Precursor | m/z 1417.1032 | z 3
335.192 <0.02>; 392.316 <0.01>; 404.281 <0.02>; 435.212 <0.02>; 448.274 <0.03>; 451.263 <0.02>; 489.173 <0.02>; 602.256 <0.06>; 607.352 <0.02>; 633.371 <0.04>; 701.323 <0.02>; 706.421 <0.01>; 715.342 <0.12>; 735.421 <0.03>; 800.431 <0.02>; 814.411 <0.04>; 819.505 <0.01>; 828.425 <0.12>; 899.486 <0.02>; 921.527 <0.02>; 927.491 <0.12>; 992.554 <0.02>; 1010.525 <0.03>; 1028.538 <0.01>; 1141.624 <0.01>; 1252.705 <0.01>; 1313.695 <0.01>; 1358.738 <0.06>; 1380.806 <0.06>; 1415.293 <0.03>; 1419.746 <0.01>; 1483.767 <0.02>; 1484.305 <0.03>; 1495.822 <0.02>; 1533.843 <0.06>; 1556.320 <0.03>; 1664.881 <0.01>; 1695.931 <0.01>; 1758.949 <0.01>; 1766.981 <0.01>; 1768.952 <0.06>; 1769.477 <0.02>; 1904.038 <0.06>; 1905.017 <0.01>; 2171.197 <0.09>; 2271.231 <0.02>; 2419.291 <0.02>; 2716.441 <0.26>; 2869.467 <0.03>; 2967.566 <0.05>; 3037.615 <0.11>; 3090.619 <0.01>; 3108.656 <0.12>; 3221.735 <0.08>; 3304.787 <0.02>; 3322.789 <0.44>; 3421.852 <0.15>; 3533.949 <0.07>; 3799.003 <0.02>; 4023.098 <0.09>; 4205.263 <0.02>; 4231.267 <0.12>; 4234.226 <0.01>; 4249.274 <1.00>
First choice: LLSHC[Trioxidation]LLVTLAAHLPAEFTPAVHASLDKFLASVSTVLTSK
Assignment confidence: good, 90%
Not ruled out: none close
PTMs: trioxidation on C5
Molecular formula: C193H314N48O57S
Mass error: +0.2 ppm
Explained intensity: 81%
Bonds covered: 23 of 39
Residues the ladder does not order: S3-H4, A12-L14, P15-E17, F18-T19, P20-V22, S25-L26, F29-L30, S32-V33, S34-V36, T38-K40
Fragment matches: 335.19 = y3 | 448.27 = y4 | 735.42 = y7 | 921.53 = y9 | 992.55 = y10 | 1252.71 = y12 | 1380.81 = y13 | 1495.82 = y14 | 1695.93 = y16 | 1766.98 = y17 | 1904.04 = y18 | 2171.20 = y21 | 2419.29 = y23 | 2716.44 = y26 | 3037.62 = y29 | 3108.66 = y30 | 3221.74 = y31 | 3322.79 = y32 | 3421.85 = y33 | 3799.00 = y36 | 4023.10 = y38 | 451.26 = b4 | 602.26 = b5 | 715.34 = b6 | 828.43 = b7 | 927.49 = b8 | 1028.54 = b9 | 1141.62 = b10 | 1533.84 = b14 | 2869.47 = b27 | 1664.88 = b31²⁺ | 3090.62 = y30-H2O | 3304.79 = y32-H2O | 1010.53 = b9-H2O | 800.43 = a7 | 4249.27 = parent | 489.17 = internal LSHC[Trioxidation]

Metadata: The sample was prepared from Homo sapiens. Recorded for this sample: material: kidney glomeruli (laser-microdissected, FFPE biopsy); clinical group: primary focal segmental glomerulosclerosis. The proteins had been digested by trypsin. Instrument = Q Exactive.